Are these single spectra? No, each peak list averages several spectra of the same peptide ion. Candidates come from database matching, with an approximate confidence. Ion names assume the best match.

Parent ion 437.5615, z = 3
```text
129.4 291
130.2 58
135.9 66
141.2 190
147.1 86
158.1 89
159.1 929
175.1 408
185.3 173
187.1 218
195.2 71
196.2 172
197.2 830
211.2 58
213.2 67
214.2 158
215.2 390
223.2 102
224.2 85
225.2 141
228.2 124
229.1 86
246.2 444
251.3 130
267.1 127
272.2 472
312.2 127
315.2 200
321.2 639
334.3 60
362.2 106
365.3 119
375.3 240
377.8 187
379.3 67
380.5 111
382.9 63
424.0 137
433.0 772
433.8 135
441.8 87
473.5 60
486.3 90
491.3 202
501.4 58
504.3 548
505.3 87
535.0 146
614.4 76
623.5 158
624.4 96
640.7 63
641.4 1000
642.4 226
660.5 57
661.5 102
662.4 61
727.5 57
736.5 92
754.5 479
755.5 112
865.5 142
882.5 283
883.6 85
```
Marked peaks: {"175.1": "y1+", "246.2": "y2+", "375.3": "y3+", "504.3": "y4+", "641.4": "y5+", "321.2": "y5++", "754.5": "y6+", "377.8": "y6++", "882.5": "y7+", "441.8": "y7++", "491.3": "y8++", "535.0": "y9++", "486.3": "y4-H2O+", "865.5": "y7-NH3+", "225.2": "b2-H2O+", "215.2": "a2+", "312.2": "b3-H2O+ or y5-H2O++", "505.3": "y4+ iso1", "642.4": "y5+ iso1", "755.5": "y6+ iso1", "883.6": "y7+ iso1"}
Peptide: ELSVQIHEEAR
Match confidence: firm, 99%
Next best: none close
Modifications: none
Bond coverage: 9 of 10
Residues whose order the peaks leave open: E1-L2

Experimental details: The sample was sourced from Zea mays. MS2 fragmentation method: HCD. Fragment m/z values are accurate only to about 0.5.